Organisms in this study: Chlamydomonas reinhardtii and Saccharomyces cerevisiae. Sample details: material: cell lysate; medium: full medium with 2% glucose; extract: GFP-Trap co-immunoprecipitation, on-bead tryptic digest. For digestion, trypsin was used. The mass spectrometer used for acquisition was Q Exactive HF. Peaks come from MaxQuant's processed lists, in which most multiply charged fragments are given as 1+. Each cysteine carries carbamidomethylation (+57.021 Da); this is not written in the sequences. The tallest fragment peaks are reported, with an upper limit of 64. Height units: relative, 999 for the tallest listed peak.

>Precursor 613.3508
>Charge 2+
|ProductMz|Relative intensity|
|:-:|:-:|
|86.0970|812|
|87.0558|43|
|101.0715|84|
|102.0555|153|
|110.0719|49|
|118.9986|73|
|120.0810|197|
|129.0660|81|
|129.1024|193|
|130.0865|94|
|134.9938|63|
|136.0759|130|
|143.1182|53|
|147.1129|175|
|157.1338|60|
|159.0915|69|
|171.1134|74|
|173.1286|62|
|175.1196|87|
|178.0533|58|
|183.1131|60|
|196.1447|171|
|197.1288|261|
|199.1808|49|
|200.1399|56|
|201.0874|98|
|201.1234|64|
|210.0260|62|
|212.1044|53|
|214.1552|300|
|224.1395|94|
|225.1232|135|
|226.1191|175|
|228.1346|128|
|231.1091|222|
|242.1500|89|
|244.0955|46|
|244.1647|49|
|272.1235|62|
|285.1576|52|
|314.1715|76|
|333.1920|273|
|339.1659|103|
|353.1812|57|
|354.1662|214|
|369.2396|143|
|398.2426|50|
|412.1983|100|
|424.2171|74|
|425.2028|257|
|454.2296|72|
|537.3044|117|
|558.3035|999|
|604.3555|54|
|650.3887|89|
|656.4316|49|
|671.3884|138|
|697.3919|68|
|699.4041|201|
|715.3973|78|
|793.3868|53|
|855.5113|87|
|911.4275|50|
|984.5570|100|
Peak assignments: 147.1129 (y1+ +K), 333.1920 (y2+ +W), 558.3035 (y4+ +PQ), 671.3884 (y5+ +I), 855.5113 (y7+ +AL), 984.5570 (y8+ +E), 242.1500 (b2+ +QI), 129.1024 (y1-H2O+), 130.0865 (y1-NH3+), 224.1395 (b2-H2O+), 225.1232 (b2-NH3+), 353.1812 (b3-H2O+), 354.1662 (b3-NH3+), 424.2171 (b4-H2O+), 425.2028 (b4-NH3+), 537.3044 (b5-H2O+), 650.3887 (b6-H2O+), 101.0715 (a1+), 214.1552 (a2+), 201.0874 (internal EA), 226.1191 (internal PQ), 314.1715 (internal IEA), 412.1983 (internal PQW), 86.0970 (immonium L/I), 102.0555 (immonium E), 159.0915 (immonium W)
Candidates:
1) QIEALIPQWK - 99%
Chemical formula: C58H92N14O15 | Calculated monoisotopic mass: 1224.6867 Da | Error: +0.3 ppm | Share of listed intensity explained: 61% | Backbone bonds with an ion: 6 of 9 | Protein match: mRNA transport regulator MTR10 (MTR10, Q99189) | Residues: 606-615 | Measured neutral mass: 1224.687 Da